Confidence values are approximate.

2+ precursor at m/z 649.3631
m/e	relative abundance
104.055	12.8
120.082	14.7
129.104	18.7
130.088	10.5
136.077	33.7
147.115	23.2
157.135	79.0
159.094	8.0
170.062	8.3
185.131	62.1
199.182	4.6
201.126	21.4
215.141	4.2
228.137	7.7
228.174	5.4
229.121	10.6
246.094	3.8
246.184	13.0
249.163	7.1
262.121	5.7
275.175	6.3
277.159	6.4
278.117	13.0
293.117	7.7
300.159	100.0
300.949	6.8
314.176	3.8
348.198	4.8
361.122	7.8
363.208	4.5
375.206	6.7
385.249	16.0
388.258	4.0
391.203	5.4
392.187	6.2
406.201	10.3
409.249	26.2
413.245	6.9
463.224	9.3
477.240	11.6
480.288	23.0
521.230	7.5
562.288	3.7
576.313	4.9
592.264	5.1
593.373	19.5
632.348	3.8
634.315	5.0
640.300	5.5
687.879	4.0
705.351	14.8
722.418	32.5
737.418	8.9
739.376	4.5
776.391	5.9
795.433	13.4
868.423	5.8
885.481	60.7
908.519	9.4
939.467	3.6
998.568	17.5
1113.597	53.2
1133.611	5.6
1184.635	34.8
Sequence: IADLYELAYVK 99%
Elemental formula: C62H96N12O18 | Monoisotopic mass: 1296.6966 Da | Intensity explained: 79% | Bonds covered: 10 of 10 | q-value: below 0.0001 | Protein: 2-succinyl-5-enolpyruvyl-6-hydroxy-3-cyclohexene-1-carboxylate synthase (menD, A0AB35FZZ4) | Residues: 488-498 | Taxon: Leuconostoc gelidum | Neutral mass: 1296.712 Da
Peak assignments:
147.115 → y1
246.184 → y2
409.249 → y3
480.288 → y4
593.373 → y5
722.418 → y6
885.481 → y7
998.568 → y8
1113.597 → y9
1184.635 → y10
185.131 → b2
300.159 → b3
413.245 → b4
576.313 → b5
705.351 → b6
129.104 → y1-H2O
130.088 → y1-NH3
228.174 → y2-H2O
1133.611 → b10-H2O
157.135 → a2
385.249 → a4
201.126 → internal DL-CO
229.121 → internal DL
249.163 → internal LY-CO
277.159 → internal LY
293.117 → internal YE
314.176 → internal ELA
348.198 → internal LAY
392.187 → internal DLY
406.201 → internal LYE
463.224 → internal ADLY
477.240 → internal YELA
521.230 → internal DLYE
136.077 → immonium Y
Looks chimeric with: GGYLLGEYLVSK (2+), giving b3 278.117, b4 391.203, y7 795.433, y8 908.519

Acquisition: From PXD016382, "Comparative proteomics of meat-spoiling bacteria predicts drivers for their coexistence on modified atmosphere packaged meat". The sample: material: bacterial cells; medium: meat simulation medium; time: exponential growth phase. The protease here was trypsin. Note that the data were acquired on Q Exactive HF-X with HCD fragmentation.